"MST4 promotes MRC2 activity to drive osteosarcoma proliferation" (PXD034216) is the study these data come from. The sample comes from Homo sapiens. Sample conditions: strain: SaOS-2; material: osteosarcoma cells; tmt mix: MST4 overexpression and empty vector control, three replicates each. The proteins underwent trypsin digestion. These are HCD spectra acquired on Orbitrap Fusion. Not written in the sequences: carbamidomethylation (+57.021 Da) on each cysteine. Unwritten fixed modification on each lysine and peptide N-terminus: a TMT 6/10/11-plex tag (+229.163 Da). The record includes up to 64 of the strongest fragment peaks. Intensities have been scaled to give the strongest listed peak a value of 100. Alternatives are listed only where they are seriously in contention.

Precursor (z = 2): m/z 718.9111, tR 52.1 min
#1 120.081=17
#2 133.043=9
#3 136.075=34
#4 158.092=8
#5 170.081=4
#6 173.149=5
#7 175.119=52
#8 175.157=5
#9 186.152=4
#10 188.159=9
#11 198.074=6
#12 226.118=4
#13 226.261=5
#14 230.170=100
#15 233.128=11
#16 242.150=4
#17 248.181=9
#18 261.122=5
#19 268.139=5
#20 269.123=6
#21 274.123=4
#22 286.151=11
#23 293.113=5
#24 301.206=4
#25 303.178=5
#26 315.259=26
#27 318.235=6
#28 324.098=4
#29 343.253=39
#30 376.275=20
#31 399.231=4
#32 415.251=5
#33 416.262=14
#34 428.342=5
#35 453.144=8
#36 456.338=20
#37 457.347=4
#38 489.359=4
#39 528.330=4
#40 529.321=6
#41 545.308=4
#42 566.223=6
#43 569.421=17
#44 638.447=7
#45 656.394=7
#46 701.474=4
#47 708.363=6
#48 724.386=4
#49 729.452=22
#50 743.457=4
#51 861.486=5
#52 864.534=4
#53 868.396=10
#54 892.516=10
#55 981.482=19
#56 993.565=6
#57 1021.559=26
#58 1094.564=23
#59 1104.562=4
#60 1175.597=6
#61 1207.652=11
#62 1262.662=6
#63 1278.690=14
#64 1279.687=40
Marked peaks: {"y1 +R": 175.119, "y2 +Q": 303.178, "y3 +I": 416.262, "y4 +E": 545.308, "y5 +Y": 708.363, "y6 +C": 868.396, "y7 +L": 981.482, "y8 +I": 1094.564, "b1 +L": 343.253, "b2 +I": 456.338, "b3 +L": 569.421, "b4 +C": 729.452, "b5 +Y": 892.516, "b6 +E": 1021.559, "y1-NH3": 158.092, "y2-NH3": 286.151, "y3-NH3": 399.231, "a1": 315.259, "a2": 428.342, "a6": 993.565, "int IQ": 242.150, "int LC": 274.123, "int YE": 293.113, "int CYE": 453.144, "immonium C(cam)": 133.043, "immonium Y": 136.075, "intact tag": 230.170}
Best candidate: LILCYEIQR [99%]
Elemental formula: C62[13C]4H110N15[15N]O17S | Calculated monoisotopic mass: 1435.8060 Da | Precursor error: +1.1 ppm | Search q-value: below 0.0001 | Taxon: Homo sapiens | Neutral mass: 1435.808 Da | Residues the ladder does not order: none